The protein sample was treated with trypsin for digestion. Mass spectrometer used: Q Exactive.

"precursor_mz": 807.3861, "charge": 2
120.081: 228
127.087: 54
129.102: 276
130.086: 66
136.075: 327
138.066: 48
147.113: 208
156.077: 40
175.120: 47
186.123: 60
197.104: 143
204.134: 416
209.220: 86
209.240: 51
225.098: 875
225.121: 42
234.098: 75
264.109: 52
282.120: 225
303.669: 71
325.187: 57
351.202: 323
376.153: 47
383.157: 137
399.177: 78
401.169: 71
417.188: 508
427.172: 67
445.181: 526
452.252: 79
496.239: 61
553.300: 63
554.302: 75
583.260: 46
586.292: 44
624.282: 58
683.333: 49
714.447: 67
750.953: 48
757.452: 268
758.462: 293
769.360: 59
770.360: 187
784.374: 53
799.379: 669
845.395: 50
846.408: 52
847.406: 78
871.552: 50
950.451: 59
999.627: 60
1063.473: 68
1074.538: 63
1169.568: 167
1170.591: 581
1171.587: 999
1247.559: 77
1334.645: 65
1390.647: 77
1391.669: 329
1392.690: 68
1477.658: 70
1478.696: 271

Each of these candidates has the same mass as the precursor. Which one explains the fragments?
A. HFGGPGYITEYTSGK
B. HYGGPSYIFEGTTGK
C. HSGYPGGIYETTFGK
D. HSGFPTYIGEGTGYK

Choose C, HSGYPGGIYETTFGK.

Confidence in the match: very strong
Peak assignments:
120.081 → immonium F
129.102 → y1-H2O+
130.086 → y1-NH3+
136.075 → immonium Y
147.113 → y1+
186.123 → y2-H2O+
197.104 → a2+
204.134 → y2+
225.098 → b2+
264.109 → b3-H2O+
282.120 → b3+
325.187 → int(PGGI)
351.202 → y3+
417.188 → a4+
427.172 → b4-H2O+
445.181 → b4+
452.252 → y4+
553.300 → y5+
769.360 → b8+
845.395 → y7+
1169.568 → y11+